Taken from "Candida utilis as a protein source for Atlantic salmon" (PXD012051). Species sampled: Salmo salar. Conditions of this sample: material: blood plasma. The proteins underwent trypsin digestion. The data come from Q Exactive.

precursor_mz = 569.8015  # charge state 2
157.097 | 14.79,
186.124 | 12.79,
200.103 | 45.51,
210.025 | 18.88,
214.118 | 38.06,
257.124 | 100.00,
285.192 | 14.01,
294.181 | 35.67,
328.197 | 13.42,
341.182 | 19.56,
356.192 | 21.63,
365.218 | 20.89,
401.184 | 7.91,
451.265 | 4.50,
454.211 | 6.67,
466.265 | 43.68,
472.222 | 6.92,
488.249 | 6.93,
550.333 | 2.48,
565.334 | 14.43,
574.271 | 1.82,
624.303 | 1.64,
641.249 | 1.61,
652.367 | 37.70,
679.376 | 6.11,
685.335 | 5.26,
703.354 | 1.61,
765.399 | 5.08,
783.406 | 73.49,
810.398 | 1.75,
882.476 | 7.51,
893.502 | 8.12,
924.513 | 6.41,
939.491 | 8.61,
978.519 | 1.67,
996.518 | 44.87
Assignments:
y2 +FK 294.181
y3 +A 365.218
y4 +T 466.265
y5 +V 565.334
y6 +S 652.367
y7 +M 783.406
y8 +V 882.476
y9 +G 939.491
y10 +G 996.518
b2 +[Carbamyl]-VG 200.103
b3 +G 257.124
b4 +V 356.192
b6 +MS 574.271
y7-H2O 765.399
a4 328.197
GV internal 157.097
GGV internal 214.118
Peptide: [Carbamyl]-VGGVMSVTAFK
Confidence: 0.90
Protein: Alpha-2-HS-glycoprotein 2 (ahsg2, A0A1S3R078)
Residues: 120-130
Taxon: Salmo salar
Measured neutral mass: 1137.588 Da